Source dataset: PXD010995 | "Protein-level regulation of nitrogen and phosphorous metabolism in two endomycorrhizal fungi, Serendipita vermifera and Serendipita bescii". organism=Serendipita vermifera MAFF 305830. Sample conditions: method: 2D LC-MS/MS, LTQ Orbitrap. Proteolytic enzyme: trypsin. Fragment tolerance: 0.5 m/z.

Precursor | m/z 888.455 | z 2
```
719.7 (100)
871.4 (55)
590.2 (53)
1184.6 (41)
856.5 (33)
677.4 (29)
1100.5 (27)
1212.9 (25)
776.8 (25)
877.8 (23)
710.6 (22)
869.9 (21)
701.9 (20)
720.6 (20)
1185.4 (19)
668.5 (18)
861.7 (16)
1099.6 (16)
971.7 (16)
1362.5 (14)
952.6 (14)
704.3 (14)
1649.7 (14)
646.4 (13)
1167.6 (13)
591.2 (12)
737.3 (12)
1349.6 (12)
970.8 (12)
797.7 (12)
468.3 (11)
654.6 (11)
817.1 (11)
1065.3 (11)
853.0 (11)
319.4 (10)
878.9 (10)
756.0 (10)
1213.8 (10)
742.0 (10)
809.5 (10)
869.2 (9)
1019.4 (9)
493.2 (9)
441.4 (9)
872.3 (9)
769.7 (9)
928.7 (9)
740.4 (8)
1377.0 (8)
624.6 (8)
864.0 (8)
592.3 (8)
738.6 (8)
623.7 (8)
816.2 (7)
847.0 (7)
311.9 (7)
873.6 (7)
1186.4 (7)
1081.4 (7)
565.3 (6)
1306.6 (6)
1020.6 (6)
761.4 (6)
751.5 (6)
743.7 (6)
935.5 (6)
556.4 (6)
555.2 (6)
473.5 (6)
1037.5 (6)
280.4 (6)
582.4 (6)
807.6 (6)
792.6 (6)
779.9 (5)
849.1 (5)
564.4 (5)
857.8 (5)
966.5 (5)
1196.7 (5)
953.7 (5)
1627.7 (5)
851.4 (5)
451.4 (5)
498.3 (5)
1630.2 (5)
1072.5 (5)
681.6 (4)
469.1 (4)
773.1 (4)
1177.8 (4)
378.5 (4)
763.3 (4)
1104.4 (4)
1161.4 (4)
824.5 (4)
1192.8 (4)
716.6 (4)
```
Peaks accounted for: 668.5 y_6; 856.5 y_8 +ST; 1099.6 y_10 +EN; 719.7 y_13(2+) +PQL; 564.4 b_5; 677.4 b_6 +L; 751.5 y_7-18; 952.6 y_9-18; 953.7 y_9-18 M+1
Assignment: (pyro)-QNLPQLENSTIEHAAK
Posterior probability: 99%
Modified residues: cyclisation to pyroglutamate on the N-terminus | Protein's organism: Serendipita vermifera | Order taken from the database: Q1-L3, P4-Q5, E7-N8, S9-T10, I11-K16